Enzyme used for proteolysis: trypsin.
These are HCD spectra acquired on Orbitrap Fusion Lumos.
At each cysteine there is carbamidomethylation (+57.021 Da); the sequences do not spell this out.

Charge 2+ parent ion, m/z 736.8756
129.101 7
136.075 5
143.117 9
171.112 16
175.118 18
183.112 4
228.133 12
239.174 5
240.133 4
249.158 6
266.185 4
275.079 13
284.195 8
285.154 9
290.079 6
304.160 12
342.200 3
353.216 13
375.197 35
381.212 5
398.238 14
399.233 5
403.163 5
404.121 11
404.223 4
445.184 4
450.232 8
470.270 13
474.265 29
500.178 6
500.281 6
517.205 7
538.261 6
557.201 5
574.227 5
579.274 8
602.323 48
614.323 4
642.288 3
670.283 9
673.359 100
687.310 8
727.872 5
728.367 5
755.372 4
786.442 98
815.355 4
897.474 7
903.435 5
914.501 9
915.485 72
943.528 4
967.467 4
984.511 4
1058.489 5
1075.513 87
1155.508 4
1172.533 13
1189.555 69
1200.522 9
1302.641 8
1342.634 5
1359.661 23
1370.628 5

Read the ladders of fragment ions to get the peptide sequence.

Given a precursor m/z of 736.8756 and a charge of 2+, the neutral mass equals 1471.737 Da.

We read the y series from the C-terminus, starting from water plus a proton (19.018):
y1 175.118: +156.100 = R
y2 304.160: +129.042 = E
y3 375.197: +71.037 = A
y4 474.265: +99.068 = V
y5 602.323: +128.058 = Q
y6 673.359: +71.036 = A
y7 786.442: +113.083 = L/I
y8 915.485: +129.043 = perhaps E
y9 1075.513: +160.028 = C(+57.02)
y10 1189.555: +114.042 = N
y11 1302.641: +113.086 = L/I
y12 1359.661: +57.020 = G
The last y ion falls 113.08 short of MH+, which corresponds to L/I

b ladder from the N-terminus, baseline proton = 1.007:
b2 171.112: +170.105 = perhaps A + V, or G + L/I (order unknown)
b3 284.195: +113.083 = L/I
b4 398.238: +114.043 = N
b6 687.310: +289.072 = perhaps C(+57.02) + E (order unknown)

These singly charged ions give only part of the sequence: LGLNC[129.043]LAQVAER. Any L could be I.

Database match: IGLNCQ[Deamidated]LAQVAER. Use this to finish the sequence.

Q[Deamidated] accounts for the 129.043 gap (calc. 129.043).
Whole peptide: calculated 1471.745 Da, measured 1471.737.

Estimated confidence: 0.99
Peak assignments:
m/z 673.359: y6
m/z 786.442: y7
m/z 1075.513: y9
m/z 915.485: y8
m/z 1189.555: y10
m/z 602.323: y5
m/z 375.197: y3
m/z 474.265: y4
m/z 1359.661: y12
m/z 175.118: y1
m/z 171.112: b2
m/z 398.238: b4
m/z 275.079: int(NC)
m/z 1172.533: y10-NH3
m/z 228.133: int(LN)
m/z 304.160: y2
m/z 404.121: int(NCQ[Deamidated])
m/z 285.154: int(GLN)
m/z 143.117: a2
m/z 670.283: b6-NH3
m/z 284.195: b3
m/z 1302.641: y11
m/z 687.310: b6
m/z 517.205: int(LNCQ[Deamidated])
m/z 897.474: y8-H2O
m/z 538.261: y9++
m/z 290.079: int(CQ[Deamidated])
m/z 1342.634: y12-NH3
m/z 728.367: parent-NH3++
m/z 1058.489: y9-NH3
m/z 727.872: parent-H2O++
m/z 381.212: b4-NH3
m/z 403.163: int(CQ[Deamidated]L)
m/z 266.185: b3-H2O
m/z 445.184: int(GLNC)